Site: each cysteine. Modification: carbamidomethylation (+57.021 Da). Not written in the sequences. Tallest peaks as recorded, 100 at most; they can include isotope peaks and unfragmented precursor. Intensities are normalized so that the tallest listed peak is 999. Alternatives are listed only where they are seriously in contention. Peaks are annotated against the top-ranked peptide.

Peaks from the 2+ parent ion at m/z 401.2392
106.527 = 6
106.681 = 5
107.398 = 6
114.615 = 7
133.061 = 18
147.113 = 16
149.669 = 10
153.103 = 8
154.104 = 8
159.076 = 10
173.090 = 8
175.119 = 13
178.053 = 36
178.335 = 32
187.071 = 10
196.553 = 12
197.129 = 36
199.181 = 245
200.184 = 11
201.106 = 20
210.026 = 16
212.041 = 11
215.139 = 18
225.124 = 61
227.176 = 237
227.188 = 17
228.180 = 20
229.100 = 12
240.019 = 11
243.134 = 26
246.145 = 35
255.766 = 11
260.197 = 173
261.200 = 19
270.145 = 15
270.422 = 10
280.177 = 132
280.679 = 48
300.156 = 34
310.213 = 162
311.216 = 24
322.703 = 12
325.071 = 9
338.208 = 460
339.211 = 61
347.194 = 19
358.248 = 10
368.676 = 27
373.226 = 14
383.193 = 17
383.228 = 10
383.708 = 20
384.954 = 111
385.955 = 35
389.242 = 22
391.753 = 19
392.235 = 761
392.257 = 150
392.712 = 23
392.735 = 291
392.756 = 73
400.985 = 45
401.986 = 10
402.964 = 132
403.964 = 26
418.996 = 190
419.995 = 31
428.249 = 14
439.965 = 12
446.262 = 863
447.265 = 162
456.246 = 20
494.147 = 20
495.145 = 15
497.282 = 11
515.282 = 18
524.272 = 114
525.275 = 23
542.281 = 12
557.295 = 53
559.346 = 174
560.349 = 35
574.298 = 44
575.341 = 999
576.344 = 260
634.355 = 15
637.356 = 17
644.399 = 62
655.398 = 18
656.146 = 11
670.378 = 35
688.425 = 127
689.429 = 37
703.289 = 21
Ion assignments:
- y1, 147.113
- y2, 260.197
- y3, 389.242
- y4, 446.262
- y5, 559.346
- y5++, 280.177
- b2, 243.134
- b5, 542.281
- y4-H2O, 428.249
- y6-NH3, 655.398
- b2-H2O, 225.124
- b3-H2O, 338.208
- b5-H2O, 524.272
- b6-H2O, 637.356
- a2, 215.139
- prec-H2O++, 392.235
- int. GE-CO, 159.076
- int. GE, 187.071
- int. LI-CO, 199.181
- int. LI, 227.176
- int. IGE, 300.156
- int. LI-CO iso1, 200.184
- int. LI iso1, 228.180
- y2 iso1, 261.200
- y5++ iso1, 280.679
- b3-H2O iso1, 339.211
- prec-H2O++ iso1, 392.735
- y4 iso1, 447.265
- b5-H2O iso1, 525.275
- y5 iso1, 560.349
ID: ELIGEIK
Conf.: 0.45
Other possibilities: ELIGELK [0.45]
Mass alone cannot separate the I and L versions.
Observed mass: 800.464 Da

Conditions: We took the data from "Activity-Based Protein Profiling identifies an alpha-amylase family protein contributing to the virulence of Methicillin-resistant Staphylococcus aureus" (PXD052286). The sample analysed here came from Staphylococcus aureus. Recorded for this sample: strain: USA300 JE2; material: cells; medium: tryptic soy agar with 100 mM MgCl2; time: 24 h growth; extract: streptavidin enrichment of probe-labelled proteins. The enzyme used for digestion was trypsin. How were the spectra acquired? On LTQ Orbitrap, using CID.